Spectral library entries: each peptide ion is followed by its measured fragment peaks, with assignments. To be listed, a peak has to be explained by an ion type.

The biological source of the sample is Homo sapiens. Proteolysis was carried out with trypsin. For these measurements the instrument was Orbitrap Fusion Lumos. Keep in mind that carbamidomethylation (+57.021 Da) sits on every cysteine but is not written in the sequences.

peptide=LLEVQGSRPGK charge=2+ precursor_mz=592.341
129.102 (15) <y1-H2O>, 130.086 (6) <y1-NH3>, 147.112 (10) <y1>, 199.180 (92) <a2>, 201.123 (9) <internal-EV-CO>,
211.108 (5) <internal-EV-H2O>, 227.175 (65) <b2>, 229.120 (4) <internal-EV>, 243.134 (15) <internal-LE>, 301.186 (12) <y3>,
356.217 (57) <b3>, 414.738 (12) <y8^2+>, 427.290 (10) <a4>, 455.283 (10) <b4>, 457.288 (4) <y4>,
470.252 (14) <y9-H2O^2+>, 479.259 (19) <y9^2+>, 535.801 (13) <y10^2+>, 544.321 (8) <y5>, 601.340 (79) <y6>,
712.376 (17) <y7-NH3>, 729.399 (100) <y7>, 828.467 (73) <y8>, 883.498 (15) <b8>, 957.508 (93) <y9>,
1070.584 (11) <y10>
Match confidence: 0.99

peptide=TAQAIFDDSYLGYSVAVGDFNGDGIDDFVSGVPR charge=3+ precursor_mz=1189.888
175.119 (12) <y1>, 255.145 (10) <y2-NH3>, 272.172 (100) <y2>, 301.149 (8) <b3>, 372.189 (26) <b4>,
428.263 (13) <y4>, 485.271 (14) <b5>, 515.293 (33) <y5>, 614.361 (19) <y6>, 761.425 (14) <y7>,
876.454 (16) <y8>, 991.487 (45) <y9>, 1104.570 (11) <y10>, 1161.589 (37) <y11>, 1225.582 (11) <b11>,
1333.641 (23) <y13>, 1447.677 (20) <y14>, 1766.805 (37) <y17>
Match confidence: 0.99